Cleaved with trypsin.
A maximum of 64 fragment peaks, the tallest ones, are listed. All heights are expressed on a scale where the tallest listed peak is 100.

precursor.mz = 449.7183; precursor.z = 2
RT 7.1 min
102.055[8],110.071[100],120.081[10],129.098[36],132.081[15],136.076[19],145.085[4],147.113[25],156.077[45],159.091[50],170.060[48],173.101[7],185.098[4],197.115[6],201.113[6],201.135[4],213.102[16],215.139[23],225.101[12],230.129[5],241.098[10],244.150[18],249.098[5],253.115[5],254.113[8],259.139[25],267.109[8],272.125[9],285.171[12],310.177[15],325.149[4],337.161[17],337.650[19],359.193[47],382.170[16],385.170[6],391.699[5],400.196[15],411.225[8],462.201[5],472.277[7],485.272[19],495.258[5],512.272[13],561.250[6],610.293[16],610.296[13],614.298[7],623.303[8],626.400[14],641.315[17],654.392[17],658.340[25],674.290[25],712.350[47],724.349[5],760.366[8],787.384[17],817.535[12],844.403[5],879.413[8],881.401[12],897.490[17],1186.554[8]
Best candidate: WAETTYK
Posterior probability: 99%
Alternatives: none in contention
Modified residues: none
Chemical formula: C42H59N9O13
Precursor error: -1.3 ppm
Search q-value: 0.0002
Assigned peaks:
| m/z | ion |
|---|---|
| 147.113 | y1 +K |
| 310.177 | y2 +Y |
| 411.225 | y3 +T |
| 512.272 | y4 +T |
| 641.315 | y5 +E |
| 712.350 | y6 +A |
| 623.303 | y5-H2O |
| 230.129 | a2 |
| 102.055 | imm. E |
| 136.076 | imm. Y |
| 159.091 | imm. W |